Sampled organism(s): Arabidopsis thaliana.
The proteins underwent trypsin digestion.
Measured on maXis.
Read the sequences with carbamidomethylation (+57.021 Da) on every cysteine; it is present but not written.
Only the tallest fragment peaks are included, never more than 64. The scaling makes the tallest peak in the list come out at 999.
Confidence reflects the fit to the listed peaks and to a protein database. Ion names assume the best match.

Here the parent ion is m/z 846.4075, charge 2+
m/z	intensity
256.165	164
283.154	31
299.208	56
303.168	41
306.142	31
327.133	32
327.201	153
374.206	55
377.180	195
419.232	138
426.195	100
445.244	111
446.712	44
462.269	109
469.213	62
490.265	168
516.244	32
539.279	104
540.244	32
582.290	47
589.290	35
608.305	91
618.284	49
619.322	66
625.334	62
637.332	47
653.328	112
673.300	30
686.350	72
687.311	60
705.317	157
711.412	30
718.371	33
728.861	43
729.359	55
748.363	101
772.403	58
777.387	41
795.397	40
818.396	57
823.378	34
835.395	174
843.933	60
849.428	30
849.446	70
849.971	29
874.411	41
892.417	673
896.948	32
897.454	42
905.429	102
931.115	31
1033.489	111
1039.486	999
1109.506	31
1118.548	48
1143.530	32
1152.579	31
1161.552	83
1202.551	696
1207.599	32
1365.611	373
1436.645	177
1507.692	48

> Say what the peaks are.
m/z 619.322: y5
m/z 748.363: y6
m/z 835.395: y7
m/z 892.417: y8
m/z 446.712: y8++
m/z 1039.486: y9
m/z 1365.611: y11
m/z 1436.645: y12
m/z 1507.692: y13
m/z 256.165: b3
m/z 327.201: b4
m/z 490.265: b5
m/z 653.328: b6
m/z 874.411: y8-H2O
m/z 299.208: a4
m/z 462.269: a5
m/z 625.334: a6
m/z 306.142: int(AAY)
m/z 327.133: int(YY)

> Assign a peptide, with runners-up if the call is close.
ALAAYYFGSEEAMIR [very strong]

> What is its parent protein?
Chaperone protein ClpC1, chloroplastic (CLPC1, Q9FI56), residues 657 to 671 (other genes whose proteins hold it: 4).